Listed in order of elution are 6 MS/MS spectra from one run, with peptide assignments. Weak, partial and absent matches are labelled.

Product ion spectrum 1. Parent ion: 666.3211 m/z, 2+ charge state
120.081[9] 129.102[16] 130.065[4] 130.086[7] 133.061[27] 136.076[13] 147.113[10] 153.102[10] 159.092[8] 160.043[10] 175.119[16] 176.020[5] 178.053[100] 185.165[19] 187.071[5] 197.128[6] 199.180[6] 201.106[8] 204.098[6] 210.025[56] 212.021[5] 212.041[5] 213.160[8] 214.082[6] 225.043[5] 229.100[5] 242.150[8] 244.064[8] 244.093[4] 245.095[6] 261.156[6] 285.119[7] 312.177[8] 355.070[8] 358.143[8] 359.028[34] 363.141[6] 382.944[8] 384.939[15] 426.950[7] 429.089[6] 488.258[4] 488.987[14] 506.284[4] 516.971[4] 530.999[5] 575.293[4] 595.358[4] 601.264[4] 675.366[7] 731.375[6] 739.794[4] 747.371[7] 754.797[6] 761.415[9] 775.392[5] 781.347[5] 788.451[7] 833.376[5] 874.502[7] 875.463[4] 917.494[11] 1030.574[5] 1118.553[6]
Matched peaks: y1 +K (147.113), y2 +N (261.156), y6 (747.371), b2 +PM (229.100), b3 +E (358.143), y1-H2O (129.102), y1-NH3 (130.086), a2 (201.106)
Likeliest peptide: PMEINPEM(ox)LNK, medium; else PM(ox)EINPEMLNK, very low
The fragments leave the site open.

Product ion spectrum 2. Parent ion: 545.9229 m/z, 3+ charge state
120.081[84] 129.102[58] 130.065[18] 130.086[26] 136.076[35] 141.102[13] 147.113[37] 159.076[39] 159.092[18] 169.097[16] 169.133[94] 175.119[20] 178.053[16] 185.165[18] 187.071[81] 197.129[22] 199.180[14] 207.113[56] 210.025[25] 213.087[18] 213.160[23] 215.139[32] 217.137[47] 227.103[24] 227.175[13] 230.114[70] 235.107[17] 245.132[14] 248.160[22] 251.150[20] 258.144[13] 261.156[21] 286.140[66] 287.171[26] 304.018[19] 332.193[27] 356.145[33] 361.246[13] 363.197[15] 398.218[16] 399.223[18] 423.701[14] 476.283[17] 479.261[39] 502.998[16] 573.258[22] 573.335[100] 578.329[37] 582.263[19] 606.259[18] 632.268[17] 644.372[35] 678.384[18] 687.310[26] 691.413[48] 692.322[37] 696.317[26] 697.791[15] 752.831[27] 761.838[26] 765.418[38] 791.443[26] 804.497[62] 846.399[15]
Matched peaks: y1 +K (147.113), y9 2+ (582.263), y11 2+ +LD (696.317), y12 2+ +M (761.838), b2 +LM (245.132), y1-H2O (129.102), y1-NH3 (130.086), y9-H2O 2+ (573.258), y11-H2O 2+ (687.310), y12-H2O 2+ (752.831), a2 (217.137), imm(W) (159.092)
Likeliest peptide: LMLDWAEDNLIHK with a calcium ion in place of two protons (+37.947 Da); the site is not settled, low

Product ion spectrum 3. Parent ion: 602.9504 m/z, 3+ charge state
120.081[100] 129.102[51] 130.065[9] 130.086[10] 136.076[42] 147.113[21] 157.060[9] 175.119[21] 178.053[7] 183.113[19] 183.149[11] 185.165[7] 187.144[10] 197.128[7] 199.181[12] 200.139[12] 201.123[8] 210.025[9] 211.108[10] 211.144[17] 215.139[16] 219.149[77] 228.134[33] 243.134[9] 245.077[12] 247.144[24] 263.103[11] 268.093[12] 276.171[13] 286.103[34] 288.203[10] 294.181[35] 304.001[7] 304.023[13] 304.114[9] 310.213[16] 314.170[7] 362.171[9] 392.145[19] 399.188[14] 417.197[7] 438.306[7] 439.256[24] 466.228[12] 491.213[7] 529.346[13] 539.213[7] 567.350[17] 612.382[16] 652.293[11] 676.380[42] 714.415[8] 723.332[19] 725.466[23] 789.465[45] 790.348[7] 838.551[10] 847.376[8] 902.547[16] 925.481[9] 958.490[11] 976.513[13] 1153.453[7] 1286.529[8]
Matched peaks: y1 +K (147.113), y2 +F (294.181), y4 +GD (466.228), y6 +AD (652.293), y7 +A (723.332), y7 2+ (362.171), y14 2+ (790.348), y15 2+ +N (847.376), b2 +LN (228.134), y1-H2O (129.102), y1-NH3 (130.086), y2-H2O (276.171), b2-NH3 (211.108), a2 (200.139), imm(F) (120.081), imm(Y) (136.076)
Likeliest peptide: LNLEAINYMAADGDFK, carrying a sodium ion in place of a proton (+21.982 Da) at an undetermined site, low

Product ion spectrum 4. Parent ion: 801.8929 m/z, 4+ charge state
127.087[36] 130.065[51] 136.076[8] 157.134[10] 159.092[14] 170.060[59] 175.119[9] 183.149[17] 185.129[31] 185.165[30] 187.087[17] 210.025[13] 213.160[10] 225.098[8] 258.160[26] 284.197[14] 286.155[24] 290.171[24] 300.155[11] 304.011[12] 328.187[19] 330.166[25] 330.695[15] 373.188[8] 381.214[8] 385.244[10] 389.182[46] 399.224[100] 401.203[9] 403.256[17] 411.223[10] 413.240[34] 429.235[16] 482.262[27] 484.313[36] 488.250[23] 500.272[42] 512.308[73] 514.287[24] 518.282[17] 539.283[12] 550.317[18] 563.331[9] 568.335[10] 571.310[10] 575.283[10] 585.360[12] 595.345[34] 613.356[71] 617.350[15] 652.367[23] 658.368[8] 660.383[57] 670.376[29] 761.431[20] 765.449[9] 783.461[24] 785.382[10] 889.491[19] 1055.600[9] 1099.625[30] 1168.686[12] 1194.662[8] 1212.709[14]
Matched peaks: y1 +R (175.119), y5 (563.331), y6 +P (660.383), y6 2+ (330.695), y7 +T (761.431), y8 +Q (889.491), y10 +PI (1099.625), y10 2+ (550.317), y11 +L (1212.709), b2 +VW (286.155), b3 +S (373.188), a2 (258.160), imm(W) (159.092)
Likeliest peptide: VWSLTGQVAEDRFPESHLPIQTPGAFLR with an iron(III) ion in place of three protons (+52.911 Da); the site is not settled, low

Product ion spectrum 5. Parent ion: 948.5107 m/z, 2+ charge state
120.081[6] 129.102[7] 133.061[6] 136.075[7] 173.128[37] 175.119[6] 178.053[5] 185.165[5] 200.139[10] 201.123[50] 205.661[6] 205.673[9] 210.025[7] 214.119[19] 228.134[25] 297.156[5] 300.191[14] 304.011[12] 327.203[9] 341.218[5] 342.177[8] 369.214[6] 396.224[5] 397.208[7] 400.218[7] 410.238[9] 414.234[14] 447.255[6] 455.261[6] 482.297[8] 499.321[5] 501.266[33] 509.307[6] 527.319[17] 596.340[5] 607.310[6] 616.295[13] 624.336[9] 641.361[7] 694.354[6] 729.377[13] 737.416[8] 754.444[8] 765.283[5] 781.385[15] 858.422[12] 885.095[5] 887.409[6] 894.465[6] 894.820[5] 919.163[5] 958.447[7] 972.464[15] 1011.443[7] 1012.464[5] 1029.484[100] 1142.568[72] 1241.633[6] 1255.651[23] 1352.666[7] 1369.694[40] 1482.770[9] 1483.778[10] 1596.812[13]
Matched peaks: y4 (400.218), y5 +T (501.266), y6 +D (616.295), y7 +L (729.377), y8 +E (858.422), y9 +N (972.464), y10 +G (1029.484), y11 +L (1142.568), y12 +L (1255.651), y13 +N (1369.694), y14 +L (1482.770), y15 +N (1596.812), b2 +SL (201.123), b3 +V (300.191), b4 +N (414.234), b5 +L (527.319), b6 +N (641.361), b7 +L (754.444), y1-H2O (129.102), y10-NH3 (1012.464), y13-NH3 (1352.666), b4-H2O (396.224), b4-NH3 (397.208), b5-H2O (509.307), b6-NH3 (624.336), b7-NH3 (737.416), a2 (173.128), a5 (499.321), internal NL-CO (200.139), internal VN (214.119), internal NL (228.134), internal LVN (327.203), internal LNL (341.218), internal NLN (342.177), internal NLNL (455.261), y14 isotope (1483.778)
Likeliest peptide: SLVNLNLLGNELDTD(-h2o)GVK, medium; else SLVNLNLLGNELDT(-h2o)DGVK, very low
The fragments leave the site open.

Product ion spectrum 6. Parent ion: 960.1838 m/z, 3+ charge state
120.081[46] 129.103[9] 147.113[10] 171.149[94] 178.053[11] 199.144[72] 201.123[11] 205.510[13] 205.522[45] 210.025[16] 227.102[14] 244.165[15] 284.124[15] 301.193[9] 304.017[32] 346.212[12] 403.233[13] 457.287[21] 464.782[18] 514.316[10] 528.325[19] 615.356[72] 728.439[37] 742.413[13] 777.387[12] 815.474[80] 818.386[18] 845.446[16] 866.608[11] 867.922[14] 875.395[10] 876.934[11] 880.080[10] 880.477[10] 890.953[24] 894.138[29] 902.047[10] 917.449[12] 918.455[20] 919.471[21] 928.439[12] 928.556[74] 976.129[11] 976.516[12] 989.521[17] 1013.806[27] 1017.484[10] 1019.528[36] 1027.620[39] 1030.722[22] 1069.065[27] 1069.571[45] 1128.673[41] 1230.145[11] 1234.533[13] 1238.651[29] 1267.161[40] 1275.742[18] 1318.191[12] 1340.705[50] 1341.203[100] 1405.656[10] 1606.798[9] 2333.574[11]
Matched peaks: y1 +K (147.113), y2 +P (244.165), y4 +GR (457.287), y5 +A (528.325), y6 +S (615.356), y7 +L (728.439), y8 +S (815.474), y9 +L (928.556), y9 2+ (464.782), y10 +V (1027.620), y10 2+ (514.316), y11 +T (1128.673), y12 +F (1275.742), y17 2+ (919.471), y19 2+ +SL (1019.528), y20 2+ +V (1069.065), y23 2+ +PEL (1238.651), y24 2+ +G (1267.161), y25 2+ +F (1340.705), y25 3+ (894.138), b2 +VV (199.144), b3 +F (346.212), b4 +G (403.233), b7 +PEL (742.413), b25 2+ (1318.191), y1-H2O (129.103), y23-NH3 2+ (1230.145), a2 (171.149), internal SL (201.123), internal PE (227.102), internal GPE (284.124), imm(F) (120.081), y20 2+ isotope (1069.571), y25 2+ isotope (1341.203)
Likeliest peptide: VVFGPELVSLGPEEQFTVLSLSAGRPK plus a sodium ion in place of a proton (+21.982 Da), site not determined, fairly high

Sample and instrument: The sample derives from Homo sapiens. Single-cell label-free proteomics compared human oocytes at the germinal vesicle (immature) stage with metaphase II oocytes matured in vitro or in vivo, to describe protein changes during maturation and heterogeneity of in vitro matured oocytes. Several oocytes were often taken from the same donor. Single oocytes lysed in RapiGest, reduced with DTT, alkylated with iodoacetamide, digested with trypsin, desalted on StageTips; label-free LC-MS/MS on a Q Exactive HF. The sample: material: oocyte (single cell); time: metaphase II; treatment: in vitro maturation. Peptides were produced with trypsin as the protease. Measured on Q Exactive HF (HCD).